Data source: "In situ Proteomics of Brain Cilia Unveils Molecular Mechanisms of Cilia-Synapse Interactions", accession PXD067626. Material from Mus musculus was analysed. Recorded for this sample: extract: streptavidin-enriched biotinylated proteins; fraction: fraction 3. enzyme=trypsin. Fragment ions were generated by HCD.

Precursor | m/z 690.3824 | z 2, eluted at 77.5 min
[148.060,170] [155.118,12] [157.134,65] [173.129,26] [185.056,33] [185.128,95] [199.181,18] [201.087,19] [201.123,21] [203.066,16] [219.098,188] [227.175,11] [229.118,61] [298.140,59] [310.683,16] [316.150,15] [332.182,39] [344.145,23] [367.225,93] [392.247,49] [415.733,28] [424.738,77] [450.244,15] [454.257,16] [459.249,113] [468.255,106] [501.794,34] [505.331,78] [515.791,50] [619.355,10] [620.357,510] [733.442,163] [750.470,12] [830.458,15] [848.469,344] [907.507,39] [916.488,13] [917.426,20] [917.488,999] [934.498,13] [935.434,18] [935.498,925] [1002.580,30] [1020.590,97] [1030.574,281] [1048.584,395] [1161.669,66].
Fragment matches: 148.060 = y1 +E, 219.098 = y2 +A, 332.182 = y3 +I, 392.247 = b1 +[TMTpro]-S, 505.331 = b2 +L, 620.357 = b3 +D, 733.442 = b4 +L, 848.469 = b5 +D, 935.498 = b6 +S, 1048.584 = b7 +I, 1161.669 = b8 +I, 201.087 = y2-H2O, 830.458 = b5-H2O, 917.488 = b6-H2O, 1030.574 = b7-H2O, 907.507 = a6, 1020.590 = a7, 157.134 = IA-CO internal, 173.129 = SI-CO internal, 185.056 = DS-H2O internal, 185.128 = IA internal, 199.181 = II-CO internal, 201.123 = SI internal, 203.066 = DS internal, 227.175 = II internal, 229.118 = LD internal, 298.140 = LDS-H2O internal, 316.150 = LDS internal, 344.145 = DLD internal
Ranked matches:
- [TMTpro]-SLDLDSIIAE - 99%
Formula: C54[13C]7H103N11[15N]2O22 | Calculated monoisotopic mass: 1378.7516 Da | Intensity explained: 88% | Backbone bonds with an ion: 9 of 9 | Precursor neutral mass: 1378.750 Da | Specificity: one end was not made by the enzyme | Order taken from the database: none